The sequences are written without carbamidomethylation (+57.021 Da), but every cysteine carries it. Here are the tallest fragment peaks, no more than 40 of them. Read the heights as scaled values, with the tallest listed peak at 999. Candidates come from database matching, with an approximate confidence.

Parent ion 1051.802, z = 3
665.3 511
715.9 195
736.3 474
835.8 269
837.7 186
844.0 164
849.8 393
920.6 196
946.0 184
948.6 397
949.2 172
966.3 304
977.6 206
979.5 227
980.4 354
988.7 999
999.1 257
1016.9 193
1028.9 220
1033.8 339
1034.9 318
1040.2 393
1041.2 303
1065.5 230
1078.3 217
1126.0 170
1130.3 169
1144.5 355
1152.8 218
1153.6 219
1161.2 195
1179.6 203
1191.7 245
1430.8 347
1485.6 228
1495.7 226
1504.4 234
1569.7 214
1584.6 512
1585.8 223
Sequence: QEGYDDEEYENLVNNYLTDLAENQFK (highly likely)
Elemental formula: C137H197N33O53
Calculated mass: 3152.3734 Da
Bond coverage: 11 of 25
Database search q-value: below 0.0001
Protein match: RNA polymerase factor sigma-54 (rpoN, A0AAC9QRD3)
Protein positions: 200-225
Order not shown by the fragments: Q1-E8, Y9-E10, N11-L12, N15-Y16, T18-D19, E22-Q24, F25-K26
Fragment ions:
665.3: y5
736.3: y6
1065.5: y9
1569.7: y13
948.6: y16^2
966.3: b8
1485.6: b12
1584.6: b13
849.8: b14^2
988.7: b16^2
1152.8: b19^2
1430.8: b24^2
979.5: b16-18^2
1504.4: b25^2 or y25-18^2
1585.8: b13+i

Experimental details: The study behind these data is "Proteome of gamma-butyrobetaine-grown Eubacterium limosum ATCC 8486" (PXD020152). Sample organism: Eubacterium limosum. Recorded for this sample: strain: ATCC 8486; genome: CP019962.1; material: cells; treatment: gamma-butyrobetaine as growth substrate; dose: 50 mM; medium: defined anaerobic low salt medium. Protease for the digest: trypsin. Acquisition was done on Orbitrap Fusion. Fragment tolerance: 0.5 m/z.